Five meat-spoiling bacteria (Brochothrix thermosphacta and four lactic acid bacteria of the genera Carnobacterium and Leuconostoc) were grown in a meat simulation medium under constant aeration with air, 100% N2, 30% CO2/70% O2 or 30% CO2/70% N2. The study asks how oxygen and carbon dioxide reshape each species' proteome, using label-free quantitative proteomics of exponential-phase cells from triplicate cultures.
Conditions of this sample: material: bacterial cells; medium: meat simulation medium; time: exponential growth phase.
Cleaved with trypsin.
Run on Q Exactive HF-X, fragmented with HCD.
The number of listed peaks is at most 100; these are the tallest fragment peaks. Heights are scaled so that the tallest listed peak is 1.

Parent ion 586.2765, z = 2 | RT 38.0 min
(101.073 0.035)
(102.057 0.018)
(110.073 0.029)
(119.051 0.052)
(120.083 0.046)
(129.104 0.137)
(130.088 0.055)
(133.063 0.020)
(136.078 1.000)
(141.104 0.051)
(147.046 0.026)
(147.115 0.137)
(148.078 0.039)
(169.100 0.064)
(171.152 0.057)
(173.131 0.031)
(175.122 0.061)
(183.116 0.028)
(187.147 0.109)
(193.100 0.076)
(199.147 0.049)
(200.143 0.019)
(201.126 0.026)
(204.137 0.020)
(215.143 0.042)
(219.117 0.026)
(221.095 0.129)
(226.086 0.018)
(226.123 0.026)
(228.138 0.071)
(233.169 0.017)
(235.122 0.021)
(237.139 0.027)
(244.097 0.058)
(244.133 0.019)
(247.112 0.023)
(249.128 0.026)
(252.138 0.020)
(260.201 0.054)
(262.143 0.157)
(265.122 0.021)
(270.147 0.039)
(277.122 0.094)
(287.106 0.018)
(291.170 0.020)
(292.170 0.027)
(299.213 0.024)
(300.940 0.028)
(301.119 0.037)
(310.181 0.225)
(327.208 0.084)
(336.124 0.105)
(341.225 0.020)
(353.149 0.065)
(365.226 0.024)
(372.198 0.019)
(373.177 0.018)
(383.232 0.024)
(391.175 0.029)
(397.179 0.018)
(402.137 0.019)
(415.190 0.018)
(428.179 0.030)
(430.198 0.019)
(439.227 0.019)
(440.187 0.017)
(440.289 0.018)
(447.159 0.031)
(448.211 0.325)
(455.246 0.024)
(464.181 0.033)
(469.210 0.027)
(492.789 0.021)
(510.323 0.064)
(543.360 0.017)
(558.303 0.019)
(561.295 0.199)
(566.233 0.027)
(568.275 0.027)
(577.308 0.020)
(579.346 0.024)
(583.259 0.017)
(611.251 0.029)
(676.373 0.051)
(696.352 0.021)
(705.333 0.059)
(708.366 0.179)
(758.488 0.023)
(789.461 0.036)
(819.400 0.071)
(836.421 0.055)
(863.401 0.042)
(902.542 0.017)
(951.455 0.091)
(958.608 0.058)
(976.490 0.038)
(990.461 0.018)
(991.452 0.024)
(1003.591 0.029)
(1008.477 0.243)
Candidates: {"YGDQFIGEDK": "99%"}
Modified residues: none; Elemental formula: C52H74N12O19; Theoretical neutral mass: 1170.5193 Da; Precursor mass error: +16.3 ppm; Cleavages seen: 8 of 9; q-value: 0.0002; Protein: Arginine--tRNA ligase (argS, A0A2X0RJB0); Location: 218-227; Organism: Brochothrix thermosphacta
Peak identities:
136.08 Y immonium
448.21 y4
1008.48 y9
561.30 y5
708.37 y6
262.14 y2
129.10 y1-H2O
147.12 y1
221.10 b2
336.12 b3
951.46 y8
193.10 a2
819.40 y7-NH3
244.10 internal DQ
130.09 y1-NH3
836.42 y7
120.08 F immonium
301.12 internal GDQ
101.07 Q immonium
464.18 b4
447.16 b4-NH3
611.25 b5
991.45 y9-NH3
244.13 y2-H2O
430.20 y4-H2O
102.06 E immonium
415.19 internal IGED
373.18 y3-H2O
990.46 y9-H2O
583.26 a5